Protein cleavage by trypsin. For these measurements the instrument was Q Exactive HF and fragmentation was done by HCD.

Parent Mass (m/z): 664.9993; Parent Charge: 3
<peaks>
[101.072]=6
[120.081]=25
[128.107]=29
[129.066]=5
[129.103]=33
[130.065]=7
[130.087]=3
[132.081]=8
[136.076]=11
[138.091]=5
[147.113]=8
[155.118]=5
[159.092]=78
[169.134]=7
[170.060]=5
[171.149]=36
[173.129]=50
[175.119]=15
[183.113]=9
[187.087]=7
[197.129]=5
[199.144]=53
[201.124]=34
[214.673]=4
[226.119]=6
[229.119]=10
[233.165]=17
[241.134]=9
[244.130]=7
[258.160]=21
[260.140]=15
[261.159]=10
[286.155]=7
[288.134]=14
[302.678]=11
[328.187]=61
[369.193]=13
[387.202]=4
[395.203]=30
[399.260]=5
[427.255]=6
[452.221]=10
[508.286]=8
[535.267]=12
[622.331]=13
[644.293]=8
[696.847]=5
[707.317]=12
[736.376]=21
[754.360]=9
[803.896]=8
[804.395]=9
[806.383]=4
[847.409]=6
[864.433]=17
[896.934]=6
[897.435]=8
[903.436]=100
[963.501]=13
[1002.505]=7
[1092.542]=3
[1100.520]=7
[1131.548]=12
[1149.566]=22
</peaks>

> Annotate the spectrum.
175.119 (y1) | 395.203 (y3) | 508.286 (y4) | 622.331 (y5) | 736.376 (y6) | 864.433 (y7) | 963.501 (y8) | 1092.542 (y9) | 1149.566 (y10) | 696.847 (y12++) | 754.360 (y13++) | 803.896 (y14++) | 896.934 (y15++) | 201.124 (b2) | 387.202 (b3) | 847.409 (y7-NH3) | 1131.548 (y10-H2O) | 183.113 (b2-H2O) | 369.193 (b3-H2O) | 173.129 (a2) | 101.072 (immonium Q) | 136.076 (immonium Y) | 159.092 (immonium W) | 804.395 (y14++ isotope) | 897.435 (y15++ isotope)

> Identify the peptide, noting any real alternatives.
VTWVDDKGEVQNNIGYR
Assignment confidence: confident

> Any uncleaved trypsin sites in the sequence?
The count is 1, after K7.

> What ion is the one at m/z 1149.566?
Peak m/z 1149.566 -> y10: the last 10 residues (GEVQNNIGYR), charge 1+.

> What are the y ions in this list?
y1, y3, y4, y5, y6, y7, y8, y9, y10, y12, y13, y14 and y15.

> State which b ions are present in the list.
b2 and b3.